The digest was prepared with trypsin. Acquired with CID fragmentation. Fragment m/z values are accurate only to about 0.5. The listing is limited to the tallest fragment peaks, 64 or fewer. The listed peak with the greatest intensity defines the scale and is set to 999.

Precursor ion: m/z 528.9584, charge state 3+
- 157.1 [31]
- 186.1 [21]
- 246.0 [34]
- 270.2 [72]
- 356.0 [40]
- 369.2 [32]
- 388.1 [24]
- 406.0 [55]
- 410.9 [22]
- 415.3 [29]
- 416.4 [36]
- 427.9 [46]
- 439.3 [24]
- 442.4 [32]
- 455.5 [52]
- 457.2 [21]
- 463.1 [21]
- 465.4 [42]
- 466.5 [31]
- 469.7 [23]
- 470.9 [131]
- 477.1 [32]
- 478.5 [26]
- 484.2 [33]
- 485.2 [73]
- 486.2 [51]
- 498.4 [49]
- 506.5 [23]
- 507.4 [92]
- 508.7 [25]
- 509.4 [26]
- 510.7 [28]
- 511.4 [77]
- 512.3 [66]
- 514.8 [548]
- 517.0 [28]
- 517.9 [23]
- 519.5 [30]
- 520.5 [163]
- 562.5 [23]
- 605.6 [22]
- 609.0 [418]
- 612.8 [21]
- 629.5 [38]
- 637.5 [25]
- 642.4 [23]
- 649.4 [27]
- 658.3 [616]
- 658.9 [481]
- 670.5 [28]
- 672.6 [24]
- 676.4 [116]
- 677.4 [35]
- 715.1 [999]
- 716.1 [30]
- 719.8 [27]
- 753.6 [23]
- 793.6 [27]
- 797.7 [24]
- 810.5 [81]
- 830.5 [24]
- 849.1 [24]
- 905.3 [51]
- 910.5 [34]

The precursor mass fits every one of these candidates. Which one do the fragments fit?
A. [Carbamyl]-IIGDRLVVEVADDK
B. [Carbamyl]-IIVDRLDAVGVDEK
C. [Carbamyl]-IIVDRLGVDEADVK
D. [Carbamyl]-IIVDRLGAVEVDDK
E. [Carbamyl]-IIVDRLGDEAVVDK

The answer is [Carbamyl]-IIVDRLGVDEADVK, option C.

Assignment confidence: 0.85
Fragment ions:
ion	m/z
y13(2+)	715.1
y12(2+)	658.3
y11(2+)	609.0
y13-H2O(3+)	470.9
y6	676.4
b7	810.5
b2	270.2
y6 isotope	677.4
b4	484.2
b3	369.2
b1	157.1
b6	753.6